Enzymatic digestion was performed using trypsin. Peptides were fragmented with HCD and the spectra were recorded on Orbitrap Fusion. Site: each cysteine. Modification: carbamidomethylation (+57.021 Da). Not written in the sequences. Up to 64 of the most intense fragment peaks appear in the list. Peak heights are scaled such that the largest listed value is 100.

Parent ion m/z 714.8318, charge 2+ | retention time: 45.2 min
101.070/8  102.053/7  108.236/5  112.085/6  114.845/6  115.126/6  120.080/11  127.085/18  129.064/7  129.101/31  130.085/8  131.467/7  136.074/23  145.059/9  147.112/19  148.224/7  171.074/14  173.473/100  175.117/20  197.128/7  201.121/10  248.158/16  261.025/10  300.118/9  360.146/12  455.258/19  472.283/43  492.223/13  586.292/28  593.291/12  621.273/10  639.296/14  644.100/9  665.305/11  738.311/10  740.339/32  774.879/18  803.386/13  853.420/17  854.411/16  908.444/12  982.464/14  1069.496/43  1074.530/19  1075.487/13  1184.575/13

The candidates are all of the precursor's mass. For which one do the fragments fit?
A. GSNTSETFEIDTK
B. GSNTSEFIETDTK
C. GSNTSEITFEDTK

C; GSNTSEITFEDTK.

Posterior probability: 99%
What each peak is: 102.053: imm E, 120.080: imm F, 129.101: y1-H2O, 130.085: y1-NH3, 145.059: b2, 147.112: y1, 248.158: y2, 360.146: b4, 492.223: y4, 639.296: y5, 740.339: y6, 853.420: y7, 982.464: y8, 1069.496: y9